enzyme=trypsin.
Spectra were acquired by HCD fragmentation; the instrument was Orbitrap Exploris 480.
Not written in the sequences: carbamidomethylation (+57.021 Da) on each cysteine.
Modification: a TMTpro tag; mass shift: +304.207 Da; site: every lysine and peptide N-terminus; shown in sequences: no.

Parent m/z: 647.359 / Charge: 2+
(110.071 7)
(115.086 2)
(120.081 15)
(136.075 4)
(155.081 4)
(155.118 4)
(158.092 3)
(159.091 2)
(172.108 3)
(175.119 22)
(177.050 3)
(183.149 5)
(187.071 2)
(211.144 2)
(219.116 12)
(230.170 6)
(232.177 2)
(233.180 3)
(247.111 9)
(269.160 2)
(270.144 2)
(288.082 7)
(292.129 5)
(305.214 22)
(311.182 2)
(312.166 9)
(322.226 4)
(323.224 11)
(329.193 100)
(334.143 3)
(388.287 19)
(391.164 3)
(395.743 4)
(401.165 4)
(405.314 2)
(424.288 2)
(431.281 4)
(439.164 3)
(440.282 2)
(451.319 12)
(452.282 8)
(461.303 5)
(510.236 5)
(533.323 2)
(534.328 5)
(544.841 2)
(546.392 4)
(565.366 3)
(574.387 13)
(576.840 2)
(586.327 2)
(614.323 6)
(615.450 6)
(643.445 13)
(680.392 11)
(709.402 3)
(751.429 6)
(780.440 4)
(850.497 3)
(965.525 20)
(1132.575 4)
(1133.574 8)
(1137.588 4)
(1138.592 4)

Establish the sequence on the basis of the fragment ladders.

The precursor ion at m/z 647.359 carries charge 2+, so its neutral mass is 1292.703 Da.

The y series is read from the C-terminus and starts from water plus a proton (19.018):
y1 175.119: +156.101 = R
y3 329.193: +154.074 = possibly G + P (order not shown)
y ion 614.323: +285.130 = possibly E + R, or V + W (order not shown)
Mass difference, last y ion to MH+: 679.39 = residues left unassigned

The b series is read from the N-terminus and starts from a proton (1.007):
b1 452.282: +451.275 = F with the terminal +304.21
b2 565.366: +113.084 = L/I
b3 680.392: +115.026 = D
b4 751.429: +71.037 = A
b5 850.497: +99.068 = V
b6 965.525: +115.028 = D
End of the b ladder to MH+ - H2O: 310.18 = residues left unassigned

Putting the steps together: FLDAVD(154.074 Da)R. This is not a full sequence. L stands for leucine or isoleucine, which have the same mass.

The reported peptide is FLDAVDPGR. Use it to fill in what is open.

Gap 154.074 -> PG (154.074)
Peptide mass: 1292.705 Da (calculated).

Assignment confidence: confident, 99%
Assigned peaks: 120.081 imm(F), 155.081 int(PG), 158.092 y1-NH3+, 175.119 y1+, 187.071 int(DA), 305.214 cleaved tag, 311.182 y3-H2O+, 312.166 y3-NH3+, 329.193 y3+, 401.165 int(DAVD), 424.288 a1+, 452.282 b1+, 565.366 b2+, 614.323 y6+, 680.392 b3+, 751.429 b4+, 850.497 b5+, 965.525 b6+